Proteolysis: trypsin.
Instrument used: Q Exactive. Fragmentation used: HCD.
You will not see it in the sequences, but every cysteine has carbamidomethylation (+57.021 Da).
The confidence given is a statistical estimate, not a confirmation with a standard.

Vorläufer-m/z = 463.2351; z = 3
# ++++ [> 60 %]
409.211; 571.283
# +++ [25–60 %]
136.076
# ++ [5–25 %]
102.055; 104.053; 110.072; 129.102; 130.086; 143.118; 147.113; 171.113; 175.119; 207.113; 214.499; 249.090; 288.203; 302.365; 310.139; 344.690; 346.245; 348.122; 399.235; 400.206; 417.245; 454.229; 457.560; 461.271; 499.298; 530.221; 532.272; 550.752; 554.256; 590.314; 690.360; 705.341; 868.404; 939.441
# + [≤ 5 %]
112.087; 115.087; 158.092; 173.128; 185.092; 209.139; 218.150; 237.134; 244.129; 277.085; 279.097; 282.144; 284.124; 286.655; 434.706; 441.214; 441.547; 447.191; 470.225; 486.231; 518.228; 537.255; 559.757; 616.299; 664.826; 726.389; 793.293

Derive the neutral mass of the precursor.
The neutral mass is 1386.683 Da, from (m/z − 1.00728) × 3.

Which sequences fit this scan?
- RIEGDERDELR [0.99]

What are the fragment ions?
- 175.119: y1
- 288.203: y2
- 417.245: y3
- 532.272: y4
- 344.690: y5++
- 409.211: y6++
- 559.757: y9++
- 616.299: y10++
- 399.235: b3
- 571.283: b5
- 486.231: b8++
- 550.752: b9++
- 158.092: y1-NH3
- 400.206: y6-H2O++
- 554.256: b5-NH3
- 457.560: parent-NH3+++
- 530.221: internal ERDE
- 102.055: imm E
- 112.087: imm R-NH3

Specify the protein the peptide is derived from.
Ribonuclease G (JBJ86_05475, A0AAN5PEY8), residues 148 to 158 (shared; other genes: 3).

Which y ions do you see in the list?
y1, y2, y3, y4, y5, y6, y9 and y10.

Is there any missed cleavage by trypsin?
The peptide has 2, after R1 and R7.